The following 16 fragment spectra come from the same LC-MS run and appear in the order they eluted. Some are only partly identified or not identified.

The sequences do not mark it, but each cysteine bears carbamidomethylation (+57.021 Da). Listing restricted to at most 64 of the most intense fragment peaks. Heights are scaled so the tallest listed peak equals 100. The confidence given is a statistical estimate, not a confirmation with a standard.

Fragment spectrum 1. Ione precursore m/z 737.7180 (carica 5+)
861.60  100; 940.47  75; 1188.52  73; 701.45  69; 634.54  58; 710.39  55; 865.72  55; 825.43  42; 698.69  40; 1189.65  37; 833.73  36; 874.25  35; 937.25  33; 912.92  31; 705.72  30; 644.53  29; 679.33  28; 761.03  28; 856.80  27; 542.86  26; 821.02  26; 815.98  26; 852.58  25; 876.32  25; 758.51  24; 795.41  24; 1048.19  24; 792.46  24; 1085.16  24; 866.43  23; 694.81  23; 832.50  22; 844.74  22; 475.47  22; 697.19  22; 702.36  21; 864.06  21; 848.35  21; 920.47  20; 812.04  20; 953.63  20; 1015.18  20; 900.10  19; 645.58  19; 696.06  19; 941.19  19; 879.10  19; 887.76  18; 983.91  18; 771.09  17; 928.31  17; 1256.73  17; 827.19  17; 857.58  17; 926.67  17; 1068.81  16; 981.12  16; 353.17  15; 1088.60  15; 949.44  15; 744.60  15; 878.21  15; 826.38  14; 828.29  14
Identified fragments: 701.45 [y6] | 848.35 [y7 +F] | 949.44 [y8 +T] | 475.47 [y8 2+] | 1085.16 [y21 2+] | 937.25 [y28 3+] | 353.17 [b3 +SHQ] | 758.51 [b15 2+] | 874.25 [b18 2+ +SSG] | 983.91 [b20 2+ +YG] | 1048.19 [b21 2+ +Q] | 1188.52 [b24 2+ +HGS] | 795.41 [y15 2+ or y23 3+] | 702.36 [y6 13C]
ID: SHQSSYGQHGSGSSQSSGYGQHGSSSGQTFGFGQHR picked at isotope +1
Assignment confidence: likely
Runners-up: SHQSSYGQ(deam)HGSGSSQSSGYGQHGSSSGQTFGFGQHR - long shot
Protein: Filaggrin-2 (FLG2, Q5D862)
Protein's organism: Homo sapiens

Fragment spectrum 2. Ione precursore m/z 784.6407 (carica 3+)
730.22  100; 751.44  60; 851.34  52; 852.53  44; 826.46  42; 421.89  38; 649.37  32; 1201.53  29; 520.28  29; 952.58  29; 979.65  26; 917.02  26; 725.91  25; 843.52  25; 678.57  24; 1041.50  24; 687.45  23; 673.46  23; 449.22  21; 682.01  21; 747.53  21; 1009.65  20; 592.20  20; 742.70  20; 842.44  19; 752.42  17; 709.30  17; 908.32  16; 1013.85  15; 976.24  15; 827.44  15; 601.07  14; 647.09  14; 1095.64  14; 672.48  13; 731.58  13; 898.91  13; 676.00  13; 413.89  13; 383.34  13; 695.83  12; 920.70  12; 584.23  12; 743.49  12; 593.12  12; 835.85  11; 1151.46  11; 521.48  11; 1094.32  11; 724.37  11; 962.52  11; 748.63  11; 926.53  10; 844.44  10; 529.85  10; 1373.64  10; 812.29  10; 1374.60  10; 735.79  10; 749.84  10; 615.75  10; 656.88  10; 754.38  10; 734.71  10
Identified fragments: 449.22 [y3 +NCR] | 520.28 [y4 +A] | 649.37 [y5 +E] | 851.34 [y7 +SD] | 1094.32 [y9 +DQ] | 1151.46 [y10 +G] | 383.34 [b3 +RLL] | 926.53 [b8] | 1041.50 [b9 +D] | 1201.53 [b10 +C] | 1373.64 [b12 +GD] | 687.45 [b12 2+] | 751.44 [b13 2+ +Q] | 917.02 [b16 2+ +SDE] | 952.58 [b17 2+ +A] | 1009.65 [b18 2+ +N] | 843.52 [b15-H2O 2+] | 1374.60 [b12 13C]
ID: RLLCN(-nh3)GDNDCGDQSDEANCR
Assignment confidence: toss-up
Runners-up: RLLCNGDN(-nh3)DCGDQSDEANCR - long shot

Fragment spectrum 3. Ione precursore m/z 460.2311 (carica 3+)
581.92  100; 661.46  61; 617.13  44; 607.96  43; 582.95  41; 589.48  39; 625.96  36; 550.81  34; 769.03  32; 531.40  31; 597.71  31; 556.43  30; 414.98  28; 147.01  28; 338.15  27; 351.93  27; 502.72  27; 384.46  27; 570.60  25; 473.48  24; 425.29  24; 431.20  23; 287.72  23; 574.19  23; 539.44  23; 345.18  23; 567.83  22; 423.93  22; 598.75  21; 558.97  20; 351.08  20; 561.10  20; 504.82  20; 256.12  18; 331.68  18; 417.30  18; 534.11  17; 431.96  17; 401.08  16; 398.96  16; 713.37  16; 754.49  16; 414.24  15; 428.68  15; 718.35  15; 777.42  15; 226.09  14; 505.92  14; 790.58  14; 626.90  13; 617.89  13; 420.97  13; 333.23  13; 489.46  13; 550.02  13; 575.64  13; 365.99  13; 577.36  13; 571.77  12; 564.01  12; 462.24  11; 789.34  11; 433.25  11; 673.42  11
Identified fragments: 147.01 [y1 +K] | 333.23 [y3 +AD] | 574.19 [y5 +LK] | 287.72 [y5 2+] | 661.46 [y6 +S] | 597.71 [y10 2+] | 718.35 [b5] | 617.13 [b10 2+] | 607.96 [b10-H2O 2+] | 414.24 [a3]
ID: (fo)-RPCFESLKADK
Assignment confidence: very likely
Runners-up: n/a
Protein: Afamin (AFM, P43652)
Protein's organism: Homo sapiens

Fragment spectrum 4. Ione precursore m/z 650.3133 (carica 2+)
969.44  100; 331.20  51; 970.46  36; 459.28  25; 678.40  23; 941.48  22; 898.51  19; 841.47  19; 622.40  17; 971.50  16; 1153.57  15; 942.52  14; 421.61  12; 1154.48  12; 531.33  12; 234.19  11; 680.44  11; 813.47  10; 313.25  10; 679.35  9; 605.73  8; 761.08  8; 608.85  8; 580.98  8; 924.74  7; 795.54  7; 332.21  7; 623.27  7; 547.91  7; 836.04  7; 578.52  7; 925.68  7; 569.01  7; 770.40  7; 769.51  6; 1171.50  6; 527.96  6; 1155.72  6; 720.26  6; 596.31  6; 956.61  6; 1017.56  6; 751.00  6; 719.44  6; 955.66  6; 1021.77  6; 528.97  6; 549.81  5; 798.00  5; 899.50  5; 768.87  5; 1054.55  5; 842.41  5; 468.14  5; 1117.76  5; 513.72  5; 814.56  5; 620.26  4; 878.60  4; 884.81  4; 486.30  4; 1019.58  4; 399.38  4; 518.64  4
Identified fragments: 234.19 [y2 +SK] | 331.20 [y3 +P] | 459.28 [y5 +GA] | 622.40 [y6 +Y] | 769.51 [y7 +F] | 955.66 [y9 +SV] | 531.33 [b4] | 678.40 [b5 +F] | 841.47 [b6 +Y] | 898.51 [b7 +G] | 969.44 [b8 +A] | 1153.57 [b10 +PS] | 313.25 [y3-H2O] | 813.47 [a6] | 941.48 [a8] | 623.27 [y6 13C] | 679.35 [b5 13C] | 842.41 [b6 13C] | 899.50 [b7 13C] | 970.46 [b8 13C] | 1154.48 [b10 13C]
ID: (fo)-RCSVFYGAPSK
Assignment confidence: likely
Runners-up: RCS(fo)VFYGAPSK - long shot

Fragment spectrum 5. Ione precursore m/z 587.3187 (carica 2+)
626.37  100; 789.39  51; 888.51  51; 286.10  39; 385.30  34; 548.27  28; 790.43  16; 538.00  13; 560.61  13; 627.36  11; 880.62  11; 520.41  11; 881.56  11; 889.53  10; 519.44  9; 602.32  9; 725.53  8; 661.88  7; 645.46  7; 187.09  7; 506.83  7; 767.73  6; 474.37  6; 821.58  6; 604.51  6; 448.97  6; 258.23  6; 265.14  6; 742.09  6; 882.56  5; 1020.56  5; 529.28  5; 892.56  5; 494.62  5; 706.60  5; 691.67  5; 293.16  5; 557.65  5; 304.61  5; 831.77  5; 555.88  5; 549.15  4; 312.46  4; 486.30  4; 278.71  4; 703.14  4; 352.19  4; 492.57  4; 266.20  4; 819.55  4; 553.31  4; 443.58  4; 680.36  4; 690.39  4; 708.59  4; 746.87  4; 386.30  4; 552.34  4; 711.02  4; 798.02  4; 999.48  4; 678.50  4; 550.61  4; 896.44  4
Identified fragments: 529.28 [y4] | 265.14 [y4 2+] | 626.37 [y5 +P] | 789.39 [y6 +Y] | 888.51 [y7 +V] | 538.00 [y8 2+ +W] | 286.10 [b2 +VW] | 385.30 [b3 +V] | 548.27 [b4 +Y] | 645.46 [b5 +P] | 258.23 [a2] | 386.30 [b3 13C] | 549.15 [b4 13C] | 790.43 [y6 13C] | 889.53 [y7 13C]
ID: VWVYPPEK(fo)K
Assignment confidence: likely
Runners-up: VWVYPPEKK(fo) - long shot
Protein: Hemopexin (HPX, P02790)
Protein's organism: Homo sapiens

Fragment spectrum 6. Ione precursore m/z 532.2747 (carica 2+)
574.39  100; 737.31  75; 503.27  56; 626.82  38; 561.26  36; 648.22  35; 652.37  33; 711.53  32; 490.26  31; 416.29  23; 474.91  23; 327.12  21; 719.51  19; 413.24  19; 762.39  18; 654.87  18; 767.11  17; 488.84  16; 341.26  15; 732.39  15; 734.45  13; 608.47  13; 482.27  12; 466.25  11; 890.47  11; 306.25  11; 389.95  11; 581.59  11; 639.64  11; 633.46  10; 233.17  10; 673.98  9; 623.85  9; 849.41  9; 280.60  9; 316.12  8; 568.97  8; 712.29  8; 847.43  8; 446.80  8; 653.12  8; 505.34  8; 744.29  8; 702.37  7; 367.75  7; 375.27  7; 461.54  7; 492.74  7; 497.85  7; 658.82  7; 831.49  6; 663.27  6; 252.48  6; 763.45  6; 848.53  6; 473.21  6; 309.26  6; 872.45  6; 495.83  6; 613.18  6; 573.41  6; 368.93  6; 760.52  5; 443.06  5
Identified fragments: 416.29 [y4] | 503.27 [y5 +S] | 574.39 [y6 +A] | 737.31 [y7 +Y] | 327.12 [b3 +(fo)-LGQ] | 490.26 [b4 +Y] | 561.26 [b5 +A] | 648.22 [b6 +S] | 847.43 [y8-H2O] | 309.26 [b3-H2O] | 473.21 [b4-NH3]
ID: (fo)-LGQYASPTAK
Assignment confidence: very likely
Runners-up: n/a

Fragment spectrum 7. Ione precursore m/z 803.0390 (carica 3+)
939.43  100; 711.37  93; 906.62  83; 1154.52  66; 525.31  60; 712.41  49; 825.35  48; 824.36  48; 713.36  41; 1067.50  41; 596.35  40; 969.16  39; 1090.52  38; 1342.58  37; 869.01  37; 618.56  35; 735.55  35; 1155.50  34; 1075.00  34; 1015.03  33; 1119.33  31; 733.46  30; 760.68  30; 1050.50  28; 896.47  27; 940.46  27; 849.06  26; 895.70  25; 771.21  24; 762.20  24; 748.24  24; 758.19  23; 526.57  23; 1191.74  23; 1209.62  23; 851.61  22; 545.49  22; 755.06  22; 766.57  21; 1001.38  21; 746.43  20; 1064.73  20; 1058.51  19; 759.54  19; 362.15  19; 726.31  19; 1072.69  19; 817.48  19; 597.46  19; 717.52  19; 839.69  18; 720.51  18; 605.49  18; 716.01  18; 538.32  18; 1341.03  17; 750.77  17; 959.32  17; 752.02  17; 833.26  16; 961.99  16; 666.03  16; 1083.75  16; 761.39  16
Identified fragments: 362.15 [y3 +NTK] | 525.31 [y4 +Y] | 596.35 [y5 +A] | 711.37 [y6 +D] | 824.36 [y7 +L] | 939.43 [y8 +D] | 1067.50 [y9 +Q] | 1154.52 [y10 +S] | 895.70 [y15 2+] | 969.16 [y16 2+ +F] | 1083.75 [y18 2+ +TQ] | 733.46 [b6] | 1090.52 [b9 +NNE] | 849.06 [b14 2+] | 906.62 [b15 2+ +D] | 1050.50 [y9-NH3] | 597.46 [y5 13C] | 712.41 [y6 13C] | 940.46 [y8 13C] | 1155.50 [y10 13C]
ID: LKTQFN(deam)NNEYSQDLDAYNTK
Assignment confidence: toss-up
Runners-up: LKTQFNNN(deam)EYSQDLDAYNTK - long shot; LKTQFNN(deam)NEYSQDLDAYNTK - long shot
Protein: Apolipoprotein B-100 (APOB, P04114)
Protein's organism: Homo sapiens

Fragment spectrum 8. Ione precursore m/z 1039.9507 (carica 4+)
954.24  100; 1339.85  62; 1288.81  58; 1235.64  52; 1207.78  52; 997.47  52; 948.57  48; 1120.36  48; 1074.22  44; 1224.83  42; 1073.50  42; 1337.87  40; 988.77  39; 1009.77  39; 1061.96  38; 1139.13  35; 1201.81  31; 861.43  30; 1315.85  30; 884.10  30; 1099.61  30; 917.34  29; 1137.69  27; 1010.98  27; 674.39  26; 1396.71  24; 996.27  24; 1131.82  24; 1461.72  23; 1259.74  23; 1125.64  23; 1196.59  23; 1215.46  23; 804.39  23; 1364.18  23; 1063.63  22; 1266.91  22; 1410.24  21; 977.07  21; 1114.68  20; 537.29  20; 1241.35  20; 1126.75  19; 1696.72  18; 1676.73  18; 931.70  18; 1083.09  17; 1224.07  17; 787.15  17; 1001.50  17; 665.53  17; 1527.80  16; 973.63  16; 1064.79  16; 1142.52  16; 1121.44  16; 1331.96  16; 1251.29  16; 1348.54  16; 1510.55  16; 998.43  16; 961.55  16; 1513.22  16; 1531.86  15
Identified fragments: 537.29 [y4] | 861.43 [y8] | 948.57 [y9 +S] | 1063.63 [y10 +D] | 1120.36 [y11 +G] | 954.24 [y18 2+] | 1224.07 [y23 2+] | 1259.74 [y24 2+ +A] | 1339.85 [y25 2+ +C] | 917.34 [b7] | 884.10 [b15 2+] | 997.47 [b17 2+ +NL] | 1125.64 [b19 2+ +QK] | 1266.91 [b22 2+ +PGQ] | 1348.54 [b11-NH3] | 804.39 [y7 or b6] | 1461.72 [y27 2+ or b12-NH3] | 1676.73 [y31 2+ or b30 2+] | 1064.79 [y10 13C] | 1121.44 [y11 13C]
ID: QLYDHM(ox)IDDSMICAGNLQKPGQDTCQGDSGGPLTCEK picked at isotope +1
Assignment confidence: likely
Runners-up: QLYDHM(ox)IDDSMICAGNLQ(deam)KPGQDTCQGDSGGPLTCEK - long shot

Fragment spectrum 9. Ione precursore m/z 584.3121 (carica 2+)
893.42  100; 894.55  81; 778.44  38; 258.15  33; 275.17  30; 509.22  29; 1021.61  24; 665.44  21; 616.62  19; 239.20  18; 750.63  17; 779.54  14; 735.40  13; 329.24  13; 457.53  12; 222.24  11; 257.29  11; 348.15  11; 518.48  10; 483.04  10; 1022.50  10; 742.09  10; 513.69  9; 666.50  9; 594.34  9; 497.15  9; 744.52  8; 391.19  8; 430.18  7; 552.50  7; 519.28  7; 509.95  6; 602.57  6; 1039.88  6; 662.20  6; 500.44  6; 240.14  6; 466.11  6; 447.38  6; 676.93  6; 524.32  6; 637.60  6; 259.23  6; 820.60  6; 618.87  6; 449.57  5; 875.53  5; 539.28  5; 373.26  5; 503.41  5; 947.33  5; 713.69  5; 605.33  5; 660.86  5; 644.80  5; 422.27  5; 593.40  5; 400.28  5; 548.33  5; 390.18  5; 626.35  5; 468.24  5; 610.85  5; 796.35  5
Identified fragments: 275.17 [y2 +QK] | 390.18 [y3 +D] | 503.41 [y4 +L] | 820.60 [y7 +VFA] | 348.15 [b2 +(fo)-YR] | 594.34 [b4 +VF] | 665.44 [b5 +A] | 778.44 [b6 +L] | 893.42 [b7 +D] | 1021.61 [b8 +Q] | 258.15 [y2-NH3] | 373.26 [y3-NH3] | 430.18 [b3-NH3] | 875.53 [b7-H2O] | 666.50 [b5 13C] | 779.54 [b6 13C] | 1022.50 [b8 13C]
ID: (fo)-YRVFALDQK
Assignment confidence: likely
Runners-up: n/a

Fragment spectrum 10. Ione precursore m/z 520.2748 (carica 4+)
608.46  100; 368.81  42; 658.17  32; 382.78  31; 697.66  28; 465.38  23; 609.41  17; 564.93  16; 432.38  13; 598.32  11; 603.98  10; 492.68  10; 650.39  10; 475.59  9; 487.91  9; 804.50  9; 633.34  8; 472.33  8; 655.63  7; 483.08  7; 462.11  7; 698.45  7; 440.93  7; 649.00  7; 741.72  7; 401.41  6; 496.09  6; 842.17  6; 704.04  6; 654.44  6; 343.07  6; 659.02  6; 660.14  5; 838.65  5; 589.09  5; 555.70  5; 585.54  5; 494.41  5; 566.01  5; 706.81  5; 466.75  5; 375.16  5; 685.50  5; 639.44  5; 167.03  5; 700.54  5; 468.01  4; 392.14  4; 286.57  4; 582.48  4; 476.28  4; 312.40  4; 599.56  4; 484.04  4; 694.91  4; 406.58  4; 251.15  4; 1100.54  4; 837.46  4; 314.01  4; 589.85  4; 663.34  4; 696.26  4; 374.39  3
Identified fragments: 401.41 [y3 +LLR] | 472.33 [y4 +A] | 585.54 [y5 +L] | 700.54 [y6 +D] | 837.46 [y7 +H] | 564.93 [y9 2+ +YQ] | 608.46 [y10 2+ +S] | 658.17 [y11 2+ +V] | 251.15 [b2 +LH] | 598.32 [b5 +EAF] | 382.78 [b7 2+ +S(-h2o)P] | 432.38 [b8 2+ +V] | 475.59 [b9 2+ +S] | 697.66 [y12-H2O 2+] | 465.38 [y12-H2O 3+] | 492.68 [b13-H2O 3+]
ID: LHEAFS(-h2o)PVSYQHDLALLR
Assignment confidence: toss-up
Runners-up: LHEAFSPVS(-h2o)YQHDLALLR - long shot; LHE(-h2o)AFSPVSYQHDLALLR - long shot

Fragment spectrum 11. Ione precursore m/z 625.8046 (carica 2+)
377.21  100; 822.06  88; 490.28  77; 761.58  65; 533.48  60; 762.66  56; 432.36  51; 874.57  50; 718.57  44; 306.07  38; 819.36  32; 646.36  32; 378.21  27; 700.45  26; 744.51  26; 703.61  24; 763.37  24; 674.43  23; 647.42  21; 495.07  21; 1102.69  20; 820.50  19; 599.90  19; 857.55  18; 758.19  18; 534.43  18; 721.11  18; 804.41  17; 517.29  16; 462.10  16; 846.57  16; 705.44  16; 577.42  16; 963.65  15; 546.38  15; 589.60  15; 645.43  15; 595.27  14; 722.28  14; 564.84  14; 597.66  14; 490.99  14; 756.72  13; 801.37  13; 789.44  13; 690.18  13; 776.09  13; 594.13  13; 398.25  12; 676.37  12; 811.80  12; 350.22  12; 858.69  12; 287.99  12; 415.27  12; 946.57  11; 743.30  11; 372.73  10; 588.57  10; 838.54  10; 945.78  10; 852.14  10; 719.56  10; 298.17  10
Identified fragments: 432.36 [y4] | 533.48 [y5 +T] | 646.36 [y6 +L] | 761.58 [y7 +D] | 874.57 [y8 +L] | 945.78 [y9 +A] | 306.07 [b2 +(fo)-YN] | 377.21 [b3 +A] | 490.28 [b4 +L] | 718.57 [b6 +DL] | 819.36 [b7 +T] | 415.27 [y4-NH3] | 857.55 [y8-NH3] | 700.45 [b6-H2O] | 801.37 [b7-H2O] | 378.21 [b3 13C] | 534.43 [y5 13C] | 719.56 [b6 13C] | 820.50 [b7 13C] | 858.69 [y8-NH3 13C]
ID: (fo)-YNALDLTNNGK
Assignment confidence: very likely
Runners-up: n/a
Protein: Apolipoprotein B-100 (APOB, P04114)
Protein's organism: Homo sapiens

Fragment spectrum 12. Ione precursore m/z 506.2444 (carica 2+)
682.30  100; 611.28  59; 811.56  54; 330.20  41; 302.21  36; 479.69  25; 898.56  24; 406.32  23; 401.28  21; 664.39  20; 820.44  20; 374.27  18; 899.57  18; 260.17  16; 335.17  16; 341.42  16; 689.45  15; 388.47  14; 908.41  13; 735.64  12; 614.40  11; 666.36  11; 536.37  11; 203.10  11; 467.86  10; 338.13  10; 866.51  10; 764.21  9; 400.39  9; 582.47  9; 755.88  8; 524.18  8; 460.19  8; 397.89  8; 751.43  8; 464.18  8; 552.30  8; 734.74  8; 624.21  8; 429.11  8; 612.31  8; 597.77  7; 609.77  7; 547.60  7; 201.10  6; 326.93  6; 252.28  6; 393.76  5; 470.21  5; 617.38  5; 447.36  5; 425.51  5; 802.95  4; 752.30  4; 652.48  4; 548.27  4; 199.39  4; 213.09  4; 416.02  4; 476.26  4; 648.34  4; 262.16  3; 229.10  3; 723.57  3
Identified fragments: 335.17 [y3 +STK] | 464.18 [y4 +E] | 611.28 [y5 +F] | 682.30 [y6 +A] | 330.20 [b3 +(fo)-MGL] | 401.28 [b4 +A] | 548.27 [b5 +F] | 764.21 [b7 +ES] | 302.21 [a3] | 612.31 [y5 13C]
ID: (fo)-MGLAFESTK
Assignment confidence: very likely
Runners-up: n/a
Protein: Apolipoprotein B-100 (APOB, P04114)
Protein's organism: Homo sapiens

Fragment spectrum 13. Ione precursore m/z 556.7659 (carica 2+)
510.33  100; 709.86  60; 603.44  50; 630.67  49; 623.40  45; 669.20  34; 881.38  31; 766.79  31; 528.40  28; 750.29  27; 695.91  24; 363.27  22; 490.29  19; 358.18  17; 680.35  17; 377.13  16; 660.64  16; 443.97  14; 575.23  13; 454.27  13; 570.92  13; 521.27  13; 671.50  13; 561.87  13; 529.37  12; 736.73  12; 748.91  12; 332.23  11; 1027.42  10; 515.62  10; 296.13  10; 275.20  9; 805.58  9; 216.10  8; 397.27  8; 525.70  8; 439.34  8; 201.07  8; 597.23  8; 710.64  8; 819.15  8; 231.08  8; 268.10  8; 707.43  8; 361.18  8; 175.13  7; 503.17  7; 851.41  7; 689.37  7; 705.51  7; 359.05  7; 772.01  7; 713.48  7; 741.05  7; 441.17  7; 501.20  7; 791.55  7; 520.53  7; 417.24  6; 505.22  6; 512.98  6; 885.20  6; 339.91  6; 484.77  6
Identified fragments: 175.13 [y1 +R] | 363.27 [y3 +MG] | 510.33 [y4 +F] | 623.40 [y5 +L] | 377.13 [b3 +(fo)-TSC] | 490.29 [b4 +L] | 603.44 [b5 +L] | 750.29 [b6 +F] | 881.38 [b7 +M]
ID: (fo)-TSCLLFMGR
Assignment confidence: very likely
Runners-up: n/a
Protein: Heparin cofactor 2 (SERPIND1, P05546)
Protein's organism: Homo sapiens

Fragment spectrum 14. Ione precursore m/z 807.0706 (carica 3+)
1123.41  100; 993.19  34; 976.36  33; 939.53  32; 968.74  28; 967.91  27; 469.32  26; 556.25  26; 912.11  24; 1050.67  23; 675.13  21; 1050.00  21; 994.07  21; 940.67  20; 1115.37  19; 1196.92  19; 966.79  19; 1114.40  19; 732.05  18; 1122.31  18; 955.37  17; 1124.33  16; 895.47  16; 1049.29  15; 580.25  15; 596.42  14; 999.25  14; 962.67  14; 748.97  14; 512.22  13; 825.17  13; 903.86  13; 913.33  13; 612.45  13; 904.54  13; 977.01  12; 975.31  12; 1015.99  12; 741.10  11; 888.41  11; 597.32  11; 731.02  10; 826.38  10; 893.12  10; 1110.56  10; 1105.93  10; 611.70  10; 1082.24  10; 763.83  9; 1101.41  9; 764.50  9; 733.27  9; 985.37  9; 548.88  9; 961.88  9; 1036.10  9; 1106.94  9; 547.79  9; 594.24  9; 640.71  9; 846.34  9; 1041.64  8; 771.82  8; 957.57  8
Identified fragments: 469.32 [y3 +FFR] | 939.53 [y7] | 596.42 [b5] | 764.50 [b7 +PA] | 1110.56 [b10 +FQA] | 612.45 [b11 2+ +L] | 741.10 [b14 2+ +GSL] | 912.11 [b17 2+ +NDL] | 976.36 [b18 2+ +Q] | 1123.41 [b20 2+ +FF] | 940.67 [y7 13C]
ID: H(ox)VEDVPAFQALGSLNDLQFFR
Assignment confidence: toss-up
Runners-up: HVEDVP(ox)AFQALGSLNDLQFFR - long shot

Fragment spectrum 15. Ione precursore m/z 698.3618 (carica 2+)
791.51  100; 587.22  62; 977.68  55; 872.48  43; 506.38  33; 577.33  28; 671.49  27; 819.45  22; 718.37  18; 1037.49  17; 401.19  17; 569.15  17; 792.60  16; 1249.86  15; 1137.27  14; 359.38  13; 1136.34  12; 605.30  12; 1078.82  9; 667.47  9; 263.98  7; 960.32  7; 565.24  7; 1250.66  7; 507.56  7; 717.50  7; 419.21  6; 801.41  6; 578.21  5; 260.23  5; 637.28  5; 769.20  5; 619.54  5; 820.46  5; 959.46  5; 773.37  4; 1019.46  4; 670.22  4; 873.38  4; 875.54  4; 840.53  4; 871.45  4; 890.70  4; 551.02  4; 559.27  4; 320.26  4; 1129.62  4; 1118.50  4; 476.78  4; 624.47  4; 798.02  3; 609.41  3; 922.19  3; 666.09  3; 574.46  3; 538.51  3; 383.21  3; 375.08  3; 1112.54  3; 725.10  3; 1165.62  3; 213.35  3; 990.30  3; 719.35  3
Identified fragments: 260.23 [y2 +LK] | 359.38 [y3 +V] | 506.38 [y4 +F] | 791.51 [y7 +LTA] | 977.68 [y8 +W] | 1078.82 [y9 +T] | 419.21 [b4] | 605.30 [b5 +W] | 718.37 [b6 +L] | 819.45 [b7 +T] | 1037.49 [b9 +AF] | 1249.86 [b11 +VL] | 401.19 [b4-H2O] | 587.22 [b5-H2O] | 801.41 [b7-H2O] | 872.48 [b8-H2O] | 1019.46 [b9-H2O] | 1118.50 [b10-H2O] | 577.33 [a5 or y5] | 507.56 [y4 13C] | 719.35 [b6 13C] | 792.60 [y7 13C] | 820.46 [b7 13C] | 873.38 [b8-H2O 13C]
ID: (fo)-DSSTWLTAFVLK
Assignment confidence: very likely
Runners-up: n/a
Protein: Complement C4-A (C4A, P0C0L4)
Protein's organism: Homo sapiens

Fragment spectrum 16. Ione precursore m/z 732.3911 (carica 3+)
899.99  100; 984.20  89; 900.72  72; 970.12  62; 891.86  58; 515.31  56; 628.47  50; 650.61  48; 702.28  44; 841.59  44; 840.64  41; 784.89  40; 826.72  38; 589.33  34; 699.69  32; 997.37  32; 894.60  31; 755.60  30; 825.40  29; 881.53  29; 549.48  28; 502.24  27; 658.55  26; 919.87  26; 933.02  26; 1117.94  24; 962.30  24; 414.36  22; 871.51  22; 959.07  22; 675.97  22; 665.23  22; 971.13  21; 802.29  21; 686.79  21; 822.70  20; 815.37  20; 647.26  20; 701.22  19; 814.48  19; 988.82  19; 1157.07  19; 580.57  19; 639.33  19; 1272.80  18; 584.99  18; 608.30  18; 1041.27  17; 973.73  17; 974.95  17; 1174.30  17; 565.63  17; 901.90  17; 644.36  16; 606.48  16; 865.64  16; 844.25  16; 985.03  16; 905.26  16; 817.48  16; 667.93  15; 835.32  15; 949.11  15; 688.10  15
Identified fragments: 414.36 [y4] | 515.31 [y5 +T] | 628.47 [y6 +I] | 814.48 [y7 +W] | 549.48 [y10 2+ +PVS] | 584.99 [y11 2+ +A] | 658.55 [y12 2+ +M(ox)] | 702.28 [y13 2+ +S] | 899.99 [y16 2+ +PWL] | 984.20 [y18 2+ +PA] | 891.86 [b16 2+] | 589.33 [b11-H2O 2+]
ID: (fo)-SLPAPWLSM(ox)APVSWITPGLK
Assignment confidence: toss-up
Runners-up: S(fo)LPAPWLSM(ox)APVSWITPGLK - long shot

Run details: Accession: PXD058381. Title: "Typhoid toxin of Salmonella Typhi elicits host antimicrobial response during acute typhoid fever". Biological source: Homo sapiens. Plasma proteomics of human participants challenged with wild-type toxigenic or toxin-negative Salmonella Typhi, compared with uninfected baseline samples. The study asks which host proteins are released in response to typhoid toxin during bacteraemia. Sample details: material: blood plasma, immunodepleted of 14 abundant proteins. Enzymatic digestion was performed using trypsin. Acquisition: CID on LTQ Orbitrap Elite. Fragment tolerance: 0.5 m/z.